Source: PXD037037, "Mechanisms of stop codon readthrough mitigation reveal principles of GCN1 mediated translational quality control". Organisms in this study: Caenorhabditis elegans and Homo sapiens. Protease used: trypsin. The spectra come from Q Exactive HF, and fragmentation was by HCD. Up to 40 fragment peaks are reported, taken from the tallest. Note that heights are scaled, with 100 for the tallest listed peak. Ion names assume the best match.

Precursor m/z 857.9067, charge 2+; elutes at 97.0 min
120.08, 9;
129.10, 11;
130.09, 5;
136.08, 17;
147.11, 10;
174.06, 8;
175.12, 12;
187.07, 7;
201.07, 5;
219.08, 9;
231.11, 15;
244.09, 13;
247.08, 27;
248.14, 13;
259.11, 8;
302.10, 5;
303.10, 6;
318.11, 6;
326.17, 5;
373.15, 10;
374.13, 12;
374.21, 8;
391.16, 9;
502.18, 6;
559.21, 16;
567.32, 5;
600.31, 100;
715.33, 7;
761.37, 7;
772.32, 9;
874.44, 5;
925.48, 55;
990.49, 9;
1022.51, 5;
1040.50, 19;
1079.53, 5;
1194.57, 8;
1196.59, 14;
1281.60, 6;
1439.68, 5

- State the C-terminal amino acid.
  R, that is, arginine.

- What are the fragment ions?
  {"175.12": "y1", "374.21": "y3", "600.31": "y5", "715.33": "y6", "925.48": "y8", "1040.50": "y9", "1196.59": "y11", "1439.68": "y13", "391.16": "b3", "259.11": "b2-NH3", "373.15": "b3-H2O", "374.13": "b3-NH3", "559.21": "b5-NH3", "772.32": "b7-H2O", "248.14": "a2", "244.09": "int DQ", "326.17": "int DPL", "120.08": "immonium F"}

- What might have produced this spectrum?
  QFDQGVDPLDPEAQR
Confidence: confident, 99%
Competing matches: none

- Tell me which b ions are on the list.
  b3.